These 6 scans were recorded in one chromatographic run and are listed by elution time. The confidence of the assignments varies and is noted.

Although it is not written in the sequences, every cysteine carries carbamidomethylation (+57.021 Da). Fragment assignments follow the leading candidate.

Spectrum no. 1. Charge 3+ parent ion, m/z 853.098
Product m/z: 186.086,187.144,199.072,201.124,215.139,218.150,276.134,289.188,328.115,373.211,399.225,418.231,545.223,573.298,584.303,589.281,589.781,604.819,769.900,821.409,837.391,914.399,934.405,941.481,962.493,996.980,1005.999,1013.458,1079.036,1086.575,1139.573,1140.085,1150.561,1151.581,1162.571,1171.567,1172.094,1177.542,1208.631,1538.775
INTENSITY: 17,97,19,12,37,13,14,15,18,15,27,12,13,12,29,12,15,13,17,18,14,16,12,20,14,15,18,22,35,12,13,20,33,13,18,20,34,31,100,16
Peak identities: 186.09 is int. GQ, 187.14 is a2, 201.12 is y2-NH3, 215.14 is b2, 218.15 is y2, 276.13 is int. QF, 289.19 is y3, 418.23 is y4, 769.90 is y14(2+), 941.48 is y17(2+), 996.98 is y18-NH3(2+), 1079.04 is y19(2+), 1086.58 is y11-CH4SO, 1139.57 is y21-CH4SO(2+), 1150.56 is y11, 1162.57 is y21-H2O(2+), 1171.57 is y21(2+), 1538.78 is y14
Putative IDs:
1. TIGQFQNTQFQLADM[Oxidation]ATKVEAAK picked at isotope +1 (confidence 90%)
Cleavages seen: 8 of 22
Protein's organism: Anaerostipes caccae

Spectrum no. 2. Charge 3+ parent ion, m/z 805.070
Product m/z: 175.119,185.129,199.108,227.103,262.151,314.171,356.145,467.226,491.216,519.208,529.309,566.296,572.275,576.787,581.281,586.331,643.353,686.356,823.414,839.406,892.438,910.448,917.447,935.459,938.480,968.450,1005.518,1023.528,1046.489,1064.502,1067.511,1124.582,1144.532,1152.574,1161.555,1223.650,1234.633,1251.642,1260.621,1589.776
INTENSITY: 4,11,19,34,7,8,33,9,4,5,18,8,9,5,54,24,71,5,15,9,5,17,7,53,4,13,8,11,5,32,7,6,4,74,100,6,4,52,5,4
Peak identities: 175.12 is y1, 185.13 is b2, 199.11 is int. PE-CO, 227.10 is int. PE, 262.15 is y2, 314.17 is b3, 356.15 is int. PEE, 467.23 is int. HSLE, 519.21 is int. PEEY, 529.31 is y5, 572.28 is y11-H2O(2+), 576.79 is b10(2+), 581.28 is y11(2+), 586.33 is y6, 643.35 is y7, 686.36 is b6, 823.41 is b7, 892.44 is b8-H2O, 910.45 is b8, 917.45 is y9-H2O, 935.46 is y9, 1005.52 is b9-H2O, 1023.53 is b9, 1046.49 is y10-H2O, 1064.50 is y10, 1067.51 is b20-NH3(2+), 1124.58 is a10, 1144.53 is y11-NH3, 1152.57 is b10, 1161.56 is y11, 1223.65 is a11, 1251.64 is b11, 1260.62 is y12, 1589.78 is y15
Putative IDs:
1. AIEMQLHSLEVPEEYGGPGLSR picked at isotope +1 (confidence 99%)
Cleavages seen: 15 of 21
Protein's organism: Anaerostipes caccae

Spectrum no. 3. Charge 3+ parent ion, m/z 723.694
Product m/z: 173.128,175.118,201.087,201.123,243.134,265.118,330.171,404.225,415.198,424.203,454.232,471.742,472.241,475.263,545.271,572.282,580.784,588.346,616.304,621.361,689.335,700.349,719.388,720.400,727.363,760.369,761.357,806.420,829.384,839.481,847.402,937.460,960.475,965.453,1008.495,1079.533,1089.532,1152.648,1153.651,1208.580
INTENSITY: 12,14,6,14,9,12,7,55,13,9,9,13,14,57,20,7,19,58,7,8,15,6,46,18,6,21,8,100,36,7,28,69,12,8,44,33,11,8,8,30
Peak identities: 173.13 is int. SI-CO, 175.12 is y1, 201.09 is int. EA, 201.12 is int. SI, 243.13 is int. IE, 404.23 is y4, 415.20 is b8-H2O(2+), 424.20 is b8(2+), 471.74 is b9-H2O(2+), 472.24 is b9-H2O(2+) M+1, 475.26 is y5, 545.27 is b10(2+), 580.78 is b11(2+), 588.35 is y6, 616.30 is b12(2+), 689.34 is b6, 719.39 is y7, 760.37 is b7, 806.42 is y8, 829.38 is b8-H2O, 847.40 is b8, 937.46 is y9, 960.48 is b9, 1008.50 is y10, 1079.53 is y11, 1089.53 is b10, 1208.58 is y12
Putative IDs:
1. M[Oxidation]KDLNAASIEAAMSMIAGTAR picked at isotope +1 (confidence 99%)
Cleavages seen: 13 of 20
Protein's organism: Anaerostipes caccae

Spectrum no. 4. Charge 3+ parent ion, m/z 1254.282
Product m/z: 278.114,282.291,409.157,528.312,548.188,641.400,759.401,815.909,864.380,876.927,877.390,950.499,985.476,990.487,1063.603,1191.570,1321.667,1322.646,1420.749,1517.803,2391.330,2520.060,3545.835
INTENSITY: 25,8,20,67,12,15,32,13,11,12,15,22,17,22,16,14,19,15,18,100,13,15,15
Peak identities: 278.11 is b2, 409.16 is b3, 528.31 is y5, 641.40 is y6, 759.40 is y14(2+), 864.38 is b7, 950.50 is y9, 985.48 is b17(2+), 1063.60 is y10, 1321.67 is y12, 1420.75 is y13, 1517.80 is y14
Putative IDs:
1. YNMVQDLKDGGTFLLNCSWPVEEIGDHLPGQVK picked at isotope +1 (confidence 85%)
2. something unlisted (confidence 15%)
Cleavages seen: 11 of 32
Protein's organism: Anaerostipes caccae

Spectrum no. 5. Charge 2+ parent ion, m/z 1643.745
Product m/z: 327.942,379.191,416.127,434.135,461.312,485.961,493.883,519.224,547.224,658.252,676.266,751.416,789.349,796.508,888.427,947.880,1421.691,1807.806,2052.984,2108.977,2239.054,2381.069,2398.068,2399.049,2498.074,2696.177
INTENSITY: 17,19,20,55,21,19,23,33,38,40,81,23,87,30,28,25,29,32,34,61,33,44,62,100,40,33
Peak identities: 416.13 is b4-H2O, 434.14 is b4, 519.22 is a5, 547.22 is b5, 658.25 is b6-H2O, 676.27 is b6, 789.35 is b7, 888.43 is b8, 2108.98 is y21, 2398.07 is y23
Putative IDs:
1. CGSEIELVCEGPDEEAALAHATELIESGLGE picked at isotope +1 (confidence 60%)
2. something unlisted (confidence 40%)

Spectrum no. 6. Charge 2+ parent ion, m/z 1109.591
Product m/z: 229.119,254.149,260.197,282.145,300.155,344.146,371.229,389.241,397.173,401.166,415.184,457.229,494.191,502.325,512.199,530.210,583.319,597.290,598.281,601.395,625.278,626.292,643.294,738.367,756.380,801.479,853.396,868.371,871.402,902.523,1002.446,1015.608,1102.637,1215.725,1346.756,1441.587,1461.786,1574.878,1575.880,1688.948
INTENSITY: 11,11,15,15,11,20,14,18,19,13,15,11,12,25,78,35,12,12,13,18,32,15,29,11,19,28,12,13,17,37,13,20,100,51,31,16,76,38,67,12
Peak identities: 229.12 is int. ID, 260.20 is y2, 282.15 is b3-H2O, 300.16 is b3, 344.15 is int. IDD, 371.23 is y3-H2O, 389.24 is y3, 397.17 is b4-H2O, 401.17 is int. GIDD, 415.18 is b4, 457.23 is int. IDDL, 502.33 is y4, 512.20 is b5-H2O, 530.21 is b5, 601.40 is y5, 625.28 is b6-H2O, 643.29 is b6, 738.37 is b7-H2O, 756.38 is b7, 801.48 is y7, 853.40 is b8-H2O, 871.40 is b8, 902.52 is y8, 1002.45 is b9, 1015.61 is y9, 1102.64 is y10, 1215.73 is y11, 1346.76 is y12, 1461.79 is y13, 1574.88 is y14, 1575.88 is y14 M+1
Putative IDs:
1. EGIDDLLDMISLTAEVLELK picked at isotope +1 (confidence 99%)
Cleavages seen: 15 of 19
Protein's organism: Anaerostipes caccae

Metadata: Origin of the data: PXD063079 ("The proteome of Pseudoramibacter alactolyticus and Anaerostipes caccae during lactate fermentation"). Organisms in this study: Anaerostipes caccae and Pseudoramibacter alactolyticus. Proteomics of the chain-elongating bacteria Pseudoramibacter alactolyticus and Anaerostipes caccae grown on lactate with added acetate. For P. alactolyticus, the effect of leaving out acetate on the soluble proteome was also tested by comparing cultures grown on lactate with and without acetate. Experimental condition: material: cells; time: mid-exponential phase. Digestion: trypsin. Which instrument and fragmentation? Q Exactive and HCD.